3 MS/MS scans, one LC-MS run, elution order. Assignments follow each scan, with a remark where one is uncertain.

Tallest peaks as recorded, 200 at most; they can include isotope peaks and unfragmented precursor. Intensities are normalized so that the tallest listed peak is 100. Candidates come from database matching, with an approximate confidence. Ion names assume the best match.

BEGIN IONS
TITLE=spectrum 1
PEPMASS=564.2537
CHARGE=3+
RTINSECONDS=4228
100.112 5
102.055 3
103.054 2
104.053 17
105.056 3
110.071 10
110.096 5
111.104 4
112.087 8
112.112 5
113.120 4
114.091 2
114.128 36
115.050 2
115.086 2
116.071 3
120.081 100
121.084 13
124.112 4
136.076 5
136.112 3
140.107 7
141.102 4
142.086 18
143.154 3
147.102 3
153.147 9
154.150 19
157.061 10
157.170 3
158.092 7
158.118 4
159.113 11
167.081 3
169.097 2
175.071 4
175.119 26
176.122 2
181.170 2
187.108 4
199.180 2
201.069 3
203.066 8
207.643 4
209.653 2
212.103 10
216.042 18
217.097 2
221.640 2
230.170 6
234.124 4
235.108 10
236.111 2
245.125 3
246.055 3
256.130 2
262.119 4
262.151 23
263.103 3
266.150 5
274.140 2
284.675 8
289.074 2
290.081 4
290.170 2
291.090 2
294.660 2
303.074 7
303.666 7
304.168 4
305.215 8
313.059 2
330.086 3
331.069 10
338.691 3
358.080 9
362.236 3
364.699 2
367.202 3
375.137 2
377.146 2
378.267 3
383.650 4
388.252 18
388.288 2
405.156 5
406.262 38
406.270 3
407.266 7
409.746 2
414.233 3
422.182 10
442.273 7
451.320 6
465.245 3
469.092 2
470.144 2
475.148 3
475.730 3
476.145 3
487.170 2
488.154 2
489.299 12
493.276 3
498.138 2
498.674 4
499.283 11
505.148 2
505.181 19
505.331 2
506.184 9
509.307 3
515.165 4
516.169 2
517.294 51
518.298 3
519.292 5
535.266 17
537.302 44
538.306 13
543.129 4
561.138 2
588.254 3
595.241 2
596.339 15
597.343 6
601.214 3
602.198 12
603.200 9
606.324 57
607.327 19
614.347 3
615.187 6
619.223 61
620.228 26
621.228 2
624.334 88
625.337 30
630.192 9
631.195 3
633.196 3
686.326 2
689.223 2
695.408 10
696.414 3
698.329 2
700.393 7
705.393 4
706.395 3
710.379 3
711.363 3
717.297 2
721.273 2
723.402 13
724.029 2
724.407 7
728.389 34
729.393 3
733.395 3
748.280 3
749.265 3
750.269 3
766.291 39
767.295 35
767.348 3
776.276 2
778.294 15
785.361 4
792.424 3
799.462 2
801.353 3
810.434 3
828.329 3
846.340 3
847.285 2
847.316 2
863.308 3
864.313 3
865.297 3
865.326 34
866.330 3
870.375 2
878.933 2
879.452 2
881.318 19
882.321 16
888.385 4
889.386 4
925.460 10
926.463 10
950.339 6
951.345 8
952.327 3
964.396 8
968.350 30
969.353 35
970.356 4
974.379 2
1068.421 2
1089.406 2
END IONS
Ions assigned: 175.119 = y1+ | 262.151 = y2+ | 505.181 = y3+ | 619.223 = y4+ | 766.291 = y5+ | 383.650 = y5++ | 881.318 = y6+ | 968.350 = y7+ | 406.262 = b1+ | 537.302 = b2+ | 624.334 = b3+ | 723.402 = b4+ | 810.434 = b5+ | 925.460 = b6+ | 158.092 = y1-NH3+ | 245.125 = y2-NH3+ | 487.170 = y3-H2O+ | 488.154 = y3-NH3+ | 601.214 = y4-H2O+ | 602.198 = y4-NH3+ | 748.280 = y5-H2O+ | 749.265 = y5-NH3+ | 375.137 = y5-NH3++ | 863.308 = y6-H2O+ | 950.339 = y7-H2O+ | 519.292 = b2-H2O+ | 606.324 = b3-H2O+ | 705.393 = b4-H2O+ | 792.424 = b5-H2O+ | 378.267 = a1+ | 509.307 = a2+ | 596.339 = a3+ | 695.408 = a4+ | 159.113 = int SV-CO | 169.097 = int SV-H2O | 175.071 = int SD-CO | 187.108 = int SV | 203.066 = int SD | 234.124 = int FN-CO | 235.108 = int DF-CO | 256.130 = int SVS-H2O | 262.119 = int FN | 263.103 = int DF | 274.140 = int SVS | 303.074 = int Y[Phospho]S-CO | 313.059 = int Y[Phospho]S-H2O | 330.086 = int NY[Phospho]-CO | 331.069 = int Y[Phospho]S | 358.080 = int NY[Phospho] | 377.146 = int DFN | 505.148 = int FNY[Phospho] | 104.053 = Imm-M | 112.087 = Imm-R-NH3 | 120.081 = Imm-F | 136.076 = Imm-Y | 216.042 = Imm-Y(ph) | 305.215 = tag ion | 105.056 = Imm-M iso1 | 121.084 = Imm-F iso1 | 176.122 = y1+ iso1 | 236.111 = int DF-CO iso1 | 407.266 = b1+ iso1 | 506.184 = y3+ iso1 | 538.306 = b2+ iso1 | 597.343 = a3+ iso1 | 603.200 = y4-NH3+ iso1 | 607.327 = b3-H2O+ iso1 | 620.228 = y4+ iso1 | 621.228 = y4+ iso2 | 625.337 = b3+ iso1 | 696.414 = a4+ iso1 | 706.395 = b4-H2O+ iso1 | 724.407 = b4+ iso1 | 750.269 = y5-NH3+ iso1 | 767.295 = y5+ iso1 | 882.321 = y6+ iso1 | 926.463 = b6+ iso1 | 969.353 = y7+ iso1 | 970.356 = y7+ iso2
Top hit: [TMTpro]-TMSVSDFNY[Phospho]SR (0.99)
Chemical formula: C63[13C]7H109N16[15N]2O26PS
Organism: Homo sapiens

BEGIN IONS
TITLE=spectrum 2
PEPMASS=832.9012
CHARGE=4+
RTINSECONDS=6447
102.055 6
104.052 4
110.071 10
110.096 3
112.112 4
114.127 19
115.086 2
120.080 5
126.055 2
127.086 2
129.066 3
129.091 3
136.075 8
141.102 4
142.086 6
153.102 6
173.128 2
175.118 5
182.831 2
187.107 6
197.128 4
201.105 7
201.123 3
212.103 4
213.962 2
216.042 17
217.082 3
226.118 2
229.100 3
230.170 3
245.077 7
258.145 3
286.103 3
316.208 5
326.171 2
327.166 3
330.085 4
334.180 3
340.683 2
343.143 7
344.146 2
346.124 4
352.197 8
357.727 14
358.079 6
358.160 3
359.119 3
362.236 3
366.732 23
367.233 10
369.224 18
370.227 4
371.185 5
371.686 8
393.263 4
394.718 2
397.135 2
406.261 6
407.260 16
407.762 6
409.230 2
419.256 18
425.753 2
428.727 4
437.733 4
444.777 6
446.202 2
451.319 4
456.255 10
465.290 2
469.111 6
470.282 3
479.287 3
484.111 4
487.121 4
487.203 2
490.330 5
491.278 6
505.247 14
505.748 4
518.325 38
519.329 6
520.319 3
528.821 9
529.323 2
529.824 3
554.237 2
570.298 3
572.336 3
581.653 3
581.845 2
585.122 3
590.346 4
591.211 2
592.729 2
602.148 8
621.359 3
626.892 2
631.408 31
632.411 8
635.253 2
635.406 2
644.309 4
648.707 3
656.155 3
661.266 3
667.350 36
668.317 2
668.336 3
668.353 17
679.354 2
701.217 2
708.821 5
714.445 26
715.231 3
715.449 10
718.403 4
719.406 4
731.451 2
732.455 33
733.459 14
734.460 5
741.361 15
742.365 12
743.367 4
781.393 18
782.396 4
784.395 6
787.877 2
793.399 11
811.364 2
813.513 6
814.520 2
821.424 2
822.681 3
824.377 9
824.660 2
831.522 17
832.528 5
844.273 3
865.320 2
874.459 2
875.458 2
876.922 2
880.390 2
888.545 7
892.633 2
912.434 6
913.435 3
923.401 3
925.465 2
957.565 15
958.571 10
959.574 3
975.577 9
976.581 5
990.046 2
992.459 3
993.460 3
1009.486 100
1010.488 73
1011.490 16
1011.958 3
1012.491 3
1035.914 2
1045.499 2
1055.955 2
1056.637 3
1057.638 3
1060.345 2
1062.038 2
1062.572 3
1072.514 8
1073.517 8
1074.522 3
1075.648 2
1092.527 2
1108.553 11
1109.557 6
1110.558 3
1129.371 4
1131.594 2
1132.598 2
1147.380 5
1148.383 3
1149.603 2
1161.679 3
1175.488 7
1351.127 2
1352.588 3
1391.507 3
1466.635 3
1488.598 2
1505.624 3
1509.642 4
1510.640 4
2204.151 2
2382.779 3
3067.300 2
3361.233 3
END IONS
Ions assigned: 175.118 = y1+ | 369.224 = y3+ | 456.255 = y4+ | 570.298 = y5+ | 667.350 = y6+ | 334.180 = y6++ | 781.393 = y7+ | 912.434 = y8+ | 1009.486 = y9+ | 505.247 = y9++ | 1108.553 = y10+ | 419.256 = b1+ | 518.325 = b2+ | 631.408 = b3+ | 732.455 = b4+ | 888.545 = b6+ | 975.577 = b7+ | 1161.679 = b9+ | 352.197 = y3-NH3+ | 992.459 = y9-NH3+ | 714.445 = b4-H2O+ | 813.513 = b5-H2O+ | 957.565 = b7-H2O+ | 1056.637 = b8-H2O+ | 490.330 = a2+ | 173.128 = int TV-CO | 187.107 = int SV | 197.128 = int VP | 201.105 = int PM-CO | 201.123 = int TV | 212.103 = int NP | 217.082 = int SE | 229.100 = int PM | 245.077 = int DE | 258.145 = int TVG | 330.085 = int NY[Phospho]-CO | 343.143 = int PMN | 346.124 = int SEE | 358.079 = int NY[Phospho] | 358.160 = int ELD | 359.119 = int DEN | 469.111 = int ENY[Phospho]-H2O | 487.121 = int ENY[Phospho] | 487.203 = int EELD | 554.237 = int PMNPN | 602.148 = int DENY[Phospho] | 102.055 = Imm-E | 104.052 = Imm-M | 136.075 = Imm-Y | 216.042 = Imm-Y(ph) | 344.146 = int PMN iso1 | 370.227 = y3+ iso1 | 505.748 = y9++ iso1 | 519.329 = b2+ iso1 | 632.411 = b3+ iso1 | 668.353 = y6+ iso1 | 715.449 = b4-H2O+ iso1 | 733.459 = b4+ iso1 | 734.460 = b4+ iso2 | 782.396 = y7+ iso1 | 814.520 = b5-H2O+ iso1 | 913.435 = y8+ iso1 | 958.571 = b7-H2O+ iso1 | 959.574 = b7-H2O+ iso2 | 976.581 = b7+ iso1 | 993.460 = y9-NH3+ iso1 | 1010.488 = y9+ iso1 | 1011.490 = y9+ iso2 | 1012.491 = y9+ iso3 | 1057.638 = b8-H2O+ iso1 | 1109.557 = y10+ iso1 | 1110.558 = y10+ iso2
Top hit: [TMTpro]-NVLTVGSVSSEELDENY[Phospho]VPMNPNSPPR (0.90)
Chemical formula: C133[13C]7H224N35[15N]2O52PS
Organism: Homo sapiens

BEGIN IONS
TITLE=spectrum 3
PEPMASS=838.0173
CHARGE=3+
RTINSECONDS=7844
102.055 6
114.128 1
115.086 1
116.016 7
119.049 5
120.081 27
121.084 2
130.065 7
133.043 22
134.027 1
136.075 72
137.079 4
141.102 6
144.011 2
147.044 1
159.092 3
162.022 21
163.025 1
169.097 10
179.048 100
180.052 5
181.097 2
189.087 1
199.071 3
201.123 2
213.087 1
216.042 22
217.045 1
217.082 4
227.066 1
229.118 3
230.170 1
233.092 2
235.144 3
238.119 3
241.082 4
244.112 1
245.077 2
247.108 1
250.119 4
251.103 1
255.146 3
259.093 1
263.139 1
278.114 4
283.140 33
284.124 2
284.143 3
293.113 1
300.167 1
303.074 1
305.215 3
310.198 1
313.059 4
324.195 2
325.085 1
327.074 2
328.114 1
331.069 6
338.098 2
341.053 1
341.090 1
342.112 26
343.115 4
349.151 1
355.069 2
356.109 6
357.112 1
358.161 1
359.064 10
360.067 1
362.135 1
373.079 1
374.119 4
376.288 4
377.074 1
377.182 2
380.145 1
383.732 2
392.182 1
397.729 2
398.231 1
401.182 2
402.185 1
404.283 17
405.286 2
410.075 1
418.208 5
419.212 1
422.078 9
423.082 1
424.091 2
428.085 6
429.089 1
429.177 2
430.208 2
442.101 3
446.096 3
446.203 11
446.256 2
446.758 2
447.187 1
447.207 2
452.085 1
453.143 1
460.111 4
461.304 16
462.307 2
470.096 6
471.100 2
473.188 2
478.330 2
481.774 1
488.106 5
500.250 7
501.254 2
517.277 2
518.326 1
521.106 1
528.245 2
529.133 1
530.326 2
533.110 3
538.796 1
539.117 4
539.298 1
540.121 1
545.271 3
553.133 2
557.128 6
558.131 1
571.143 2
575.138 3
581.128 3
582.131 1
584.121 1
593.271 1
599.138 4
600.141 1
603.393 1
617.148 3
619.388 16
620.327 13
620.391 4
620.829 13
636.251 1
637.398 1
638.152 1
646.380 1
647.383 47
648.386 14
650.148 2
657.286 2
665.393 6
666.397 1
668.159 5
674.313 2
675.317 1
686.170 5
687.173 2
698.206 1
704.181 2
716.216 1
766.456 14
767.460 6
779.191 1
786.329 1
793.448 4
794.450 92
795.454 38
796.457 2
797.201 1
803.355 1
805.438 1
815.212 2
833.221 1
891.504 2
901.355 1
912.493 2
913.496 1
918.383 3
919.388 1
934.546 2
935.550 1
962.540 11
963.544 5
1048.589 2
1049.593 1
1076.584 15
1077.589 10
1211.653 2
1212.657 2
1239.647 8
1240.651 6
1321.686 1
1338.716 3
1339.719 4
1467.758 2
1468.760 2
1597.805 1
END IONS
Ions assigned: 179.048 = y1+ | 422.078 = y2+ | 638.152 = y4+ | 404.283 = b1+ | 461.304 = b2+ | 647.383 = b3+ | 794.450 = b4+ | 891.504 = b5+ | 962.540 = b6+ | 1076.584 = b7+ | 1239.647 = b8+ | 1338.716 = b9+ | 1467.758 = b10+ | 533.110 = y3-H2O+ | 1321.686 = b9-NH3+ | 376.288 = a1+ | 619.388 = a3+ | 766.456 = a4+ | 934.546 = a6+ | 1048.589 = a7+ | 1211.653 = a8+ | 141.102 = int PA-CO | 169.097 = int PA | 189.087 = int SE-CO | 199.071 = int SE-H2O | 201.123 = int VE-CO | 217.082 = int SE | 227.066 = int ED-H2O | 229.118 = int VE | 233.092 = int YS-H2O | 235.144 = int YV-CO | 241.082 = int EE-H2O | 245.077 = int ED | 250.119 = int NY-CO | 251.103 = int YS | 259.093 = int EE | 263.139 = int YV | 278.114 = int NY | 283.140 = int PAN | 349.151 = int ANY | 355.069 = int EY[Phospho]-H2O | 356.109 = int EED-H2O | 358.161 = int VEE | 362.135 = int YSE-H2O | 373.079 = int EY[Phospho] | 374.119 = int EED | 377.182 = int NYV | 380.145 = int YSE | 392.182 = int YVE | 430.208 = int FPAN | 442.101 = int SEY[Phospho]-H2O | 446.203 = int PANY | 460.111 = int SEY[Phospho] | 473.188 = int VEED | 545.271 = int PANYV | 674.313 = int PANYVE | 102.055 = Imm-E | 120.081 = Imm-F | 133.043 = Imm-C(cam) | 136.075 = Imm-Y | 159.092 = Imm-W | 216.042 = Imm-Y(ph) | 305.215 = tag ion | 121.084 = Imm-F iso1 | 137.079 = Imm-Y iso1 | 180.052 = y1+ iso1 | 217.045 = Imm-Y(ph) iso1 | 284.143 = int PAN iso1 | 357.112 = int EED-H2O iso1 | 405.286 = b1+ iso1 | 423.082 = y2+ iso1 | 462.307 = b2+ iso1 | 620.391 = a3+ iso1 | 648.386 = b3+ iso1 | 675.317 = int PANYVE iso1 | 767.460 = a4+ iso1 | 795.454 = b4+ iso1 | 796.457 = b4+ iso2 | 935.550 = a6+ iso1 | 963.544 = b6+ iso1 | 1049.593 = a7+ iso1 | 1077.589 = b7+ iso1 | 1212.657 = a8+ iso1 | 1240.651 = b8+ iso1 | 1339.719 = b9+ iso1 | 1468.760 = b10+ iso1
Top hit: [TMTpro]-VGWFPANYVEEDYSEY[Phospho]C[Carbamidomethyl] (0.75); alternatively [TMTpro]-VGWFPANYVEEDY[Phospho]SEYC[Carbamidomethyl] (0.20); alternatively [TMTpro]-VGWFPANYVEEDYS[Phospho]EYC[Carbamidomethyl] (0.05)
Same sequence; the site is what is uncertain.
Organism: Homo sapiens

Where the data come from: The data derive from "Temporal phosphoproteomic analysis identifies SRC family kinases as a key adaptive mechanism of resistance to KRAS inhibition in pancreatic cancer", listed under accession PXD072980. Species of origin: Homo sapiens. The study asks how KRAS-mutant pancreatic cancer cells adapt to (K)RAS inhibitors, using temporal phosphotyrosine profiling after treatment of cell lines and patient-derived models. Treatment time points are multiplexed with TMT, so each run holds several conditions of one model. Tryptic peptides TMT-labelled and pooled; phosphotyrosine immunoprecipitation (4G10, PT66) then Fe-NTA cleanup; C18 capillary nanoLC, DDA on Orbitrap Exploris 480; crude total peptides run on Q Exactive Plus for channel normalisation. Conditions of this sample: strain: Panc 04.03; material: pancreatic cancer cells. The sample was digested using trypsin. Instrument: Orbitrap Exploris 480, HCD.